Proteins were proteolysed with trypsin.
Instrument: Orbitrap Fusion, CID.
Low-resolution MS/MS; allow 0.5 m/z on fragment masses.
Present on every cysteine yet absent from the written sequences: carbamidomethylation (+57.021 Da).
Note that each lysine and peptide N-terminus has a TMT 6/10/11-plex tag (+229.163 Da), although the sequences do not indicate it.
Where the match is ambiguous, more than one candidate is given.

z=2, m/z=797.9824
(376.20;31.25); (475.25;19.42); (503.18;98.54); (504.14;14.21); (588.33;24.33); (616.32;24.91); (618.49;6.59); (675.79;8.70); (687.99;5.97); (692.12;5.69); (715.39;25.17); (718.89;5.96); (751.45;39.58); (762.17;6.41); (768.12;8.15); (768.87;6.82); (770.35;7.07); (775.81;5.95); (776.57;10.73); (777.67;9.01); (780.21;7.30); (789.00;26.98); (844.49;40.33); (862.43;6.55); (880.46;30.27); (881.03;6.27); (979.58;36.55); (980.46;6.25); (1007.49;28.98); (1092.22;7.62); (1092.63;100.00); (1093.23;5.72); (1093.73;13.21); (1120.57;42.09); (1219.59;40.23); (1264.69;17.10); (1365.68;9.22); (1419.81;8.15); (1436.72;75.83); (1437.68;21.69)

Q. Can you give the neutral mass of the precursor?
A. The neutral mass is 1593.950 Da, from (m/z − 1.00728) × 2.

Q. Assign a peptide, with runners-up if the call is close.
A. TGDIVEYLVK
Probability correct: 99%

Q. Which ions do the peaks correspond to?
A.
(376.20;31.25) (y1); (475.25;19.42) (a3 or y2); (503.18;98.54) (b3); (504.14;14.21) (b3 M+1); (588.33;24.33) (y3 or a4); (616.32;24.91) (b4); (618.49;6.59) (unassigned); (675.79;8.70) (unassigned); (687.99;5.97) (unassigned); (692.12;5.69) (unassigned); (715.39;25.17) (b5); (718.89;5.96) (unassigned); (751.45;39.58) (y4); (762.17;6.41) (unassigned); (768.12;8.15) (unassigned); (768.87;6.82) (unassigned); (770.35;7.07) (unassigned); (775.81;5.95) (unassigned); (776.57;10.73) (unassigned); (777.67;9.01) (unassigned); (780.21;7.30) (unassigned); (789.00;26.98) (prec-H2O++); (844.49;40.33) (b6); (862.43;6.55) (y5-H2O); (880.46;30.27) (y5); (881.03;6.27) (unassigned); (979.58;36.55) (y6); (980.46;6.25) (y6 M+1); (1007.49;28.98) (b7); (1092.22;7.62) (unassigned); (1092.63;100.00) (y7); (1093.23;5.72) (unassigned); (1093.73;13.21) (unassigned); (1120.57;42.09) (b8); (1219.59;40.23) (b9); (1264.69;17.10) (y9); (1365.68;9.22) (unassigned); (1419.81;8.15) (unassigned); (1436.72;75.83) (unassigned); (1437.68;21.69) (unassigned)

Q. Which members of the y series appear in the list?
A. y1, y4, y5, y6, y7 and y9.